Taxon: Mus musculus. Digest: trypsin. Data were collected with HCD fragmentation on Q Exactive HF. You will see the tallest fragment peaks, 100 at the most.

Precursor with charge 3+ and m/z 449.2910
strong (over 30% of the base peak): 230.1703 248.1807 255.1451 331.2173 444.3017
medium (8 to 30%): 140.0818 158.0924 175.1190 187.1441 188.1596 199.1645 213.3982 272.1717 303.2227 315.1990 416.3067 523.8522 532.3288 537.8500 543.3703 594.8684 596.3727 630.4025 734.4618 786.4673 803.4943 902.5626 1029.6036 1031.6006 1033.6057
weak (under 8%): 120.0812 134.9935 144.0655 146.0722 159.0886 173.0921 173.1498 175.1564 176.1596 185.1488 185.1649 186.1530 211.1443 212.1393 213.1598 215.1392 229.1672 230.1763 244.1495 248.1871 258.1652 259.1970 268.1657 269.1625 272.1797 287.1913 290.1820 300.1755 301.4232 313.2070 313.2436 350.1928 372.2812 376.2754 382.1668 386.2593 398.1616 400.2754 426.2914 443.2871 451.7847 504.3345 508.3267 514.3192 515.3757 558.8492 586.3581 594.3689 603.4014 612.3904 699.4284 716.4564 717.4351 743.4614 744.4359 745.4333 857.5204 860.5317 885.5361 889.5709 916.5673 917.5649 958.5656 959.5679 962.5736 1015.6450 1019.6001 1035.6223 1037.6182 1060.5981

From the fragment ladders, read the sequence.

The precursor's neutral mass is 1344.851 Da, given m/z 449.2910 and charge 3+.

Take water plus a proton (19.018) as the start and read the y series from the C-terminus:
y1 175.1190: +156.1012 = R
y2 272.1717: +97.0527 = P
y4 716.4564: +444.2847 = a gap (could be K(+229.16) + S, in either order)
y5 803.4943: +87.0379 = S
y6 902.5626: +99.0683 = V
y7 1015.6450: +113.0824 = L/I
From the final y ion to the whole peptide (MH+): 330.21 = T with the terminal +229.16

b series | from N-terminus | start H+ (1.007):
b1 331.2173: +330.2100 = T with the terminal +229.16
b2 444.3017: +113.0844 = L/I
b3 543.3703: +99.0686 = V
b4 630.4025: +87.0322 = S
b5 717.4351: +87.0326 = S
From the last b ion to the whole peptide (MH+ - H2O): 610.41 = an open gap

Given the precursor mass, the b ion at 717.4351 and the y ion at 272.1717 break bonds that are 357.26 apart: K(+229.16)

The matched sequence, (tmt)-TIVSSK(tmt)PR, has a theoretical mass of 1344.849 Da. Caveat: nothing in these steps tells L from I.

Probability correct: 99%
Interpreted peaks: 175.1190 = y1+; 272.1717 = y2+; 716.4564 = y4+; 803.4943 = y5+; 902.5626 = y6+; 451.7847 = y6++; 1015.6450 = y7+; 508.3267 = y7++; 331.2173 = b1+; 444.3017 = b2+; 543.3703 = b3+; 630.4025 = b4+; 717.4351 = b5+; 537.8500 = b6++; 158.0924 = y1-NH3+; 255.1451 = y2-NH3+; 786.4673 = y5-NH3+; 885.5361 = y6-NH3+; 426.2914 = b2-H2O+; 612.3904 = b4-H2O+; 699.4284 = b5-H2O+; 303.2227 = a1+; 416.3067 = a2+; 515.3757 = a3+; 443.2871 = prec-H2O+++; 514.3192 = internal SSK(tmt)-H2O; 532.3288 = internal SSK(tmt); 230.1703 = intact tag